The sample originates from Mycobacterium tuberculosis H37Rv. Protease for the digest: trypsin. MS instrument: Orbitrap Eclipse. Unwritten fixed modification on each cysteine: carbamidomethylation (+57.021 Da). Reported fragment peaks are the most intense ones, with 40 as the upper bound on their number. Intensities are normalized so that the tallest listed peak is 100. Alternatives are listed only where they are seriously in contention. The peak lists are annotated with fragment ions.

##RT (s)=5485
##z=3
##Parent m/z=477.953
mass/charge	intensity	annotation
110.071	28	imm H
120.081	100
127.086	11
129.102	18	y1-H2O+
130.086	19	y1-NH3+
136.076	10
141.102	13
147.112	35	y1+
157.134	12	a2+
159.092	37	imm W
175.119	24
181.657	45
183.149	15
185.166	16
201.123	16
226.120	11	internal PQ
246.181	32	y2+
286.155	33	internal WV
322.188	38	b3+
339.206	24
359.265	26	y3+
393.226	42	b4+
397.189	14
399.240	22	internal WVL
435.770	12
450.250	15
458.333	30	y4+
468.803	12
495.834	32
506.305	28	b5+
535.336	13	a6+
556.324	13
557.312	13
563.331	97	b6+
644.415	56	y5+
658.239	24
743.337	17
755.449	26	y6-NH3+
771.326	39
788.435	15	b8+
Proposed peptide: ALHALGPQWVLVK
Assignment confidence: 99%
Modified residues: none | Elemental formula: C69H110N18O15 | Theoretical neutral mass: 1430.8398 Da | Share of listed intensity explained: 57% | Bonds covered: 9 of 12 | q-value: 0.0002 | Source protein: Hydroxymethylpyrimidine/phosphomethylpyrimidine kinase (thiD, P9WG77) | Protein positions: 174-186 | Neutral mass: 1430.837 Da